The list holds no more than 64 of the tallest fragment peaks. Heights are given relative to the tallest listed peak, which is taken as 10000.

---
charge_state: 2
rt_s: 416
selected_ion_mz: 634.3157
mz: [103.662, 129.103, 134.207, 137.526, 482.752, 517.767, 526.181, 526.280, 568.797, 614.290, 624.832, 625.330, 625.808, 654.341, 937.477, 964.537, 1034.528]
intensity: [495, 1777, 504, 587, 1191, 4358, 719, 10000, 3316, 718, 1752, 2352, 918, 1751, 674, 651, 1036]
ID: [Gln->pyro-Glu]-QMTADIAHELR [low]
Measured neutral mass: 1266.617 Da
Explained peaks: 625.330 y5+

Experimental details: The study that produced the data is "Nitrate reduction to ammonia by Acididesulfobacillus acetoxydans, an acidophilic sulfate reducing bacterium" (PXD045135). Organism: Acididesulfobacillus acetoxydans. The sample: strain: DSM 29876; material: cells; medium: anoxic basal medium with glycerol and yeast extract; time: mid-exponential phase; treatment: sulfate as electron acceptor (20 mM sulfate). Digestion: trypsin. Spectra were recorded on Orbitrap Exploris 480 using HCD fragmentation.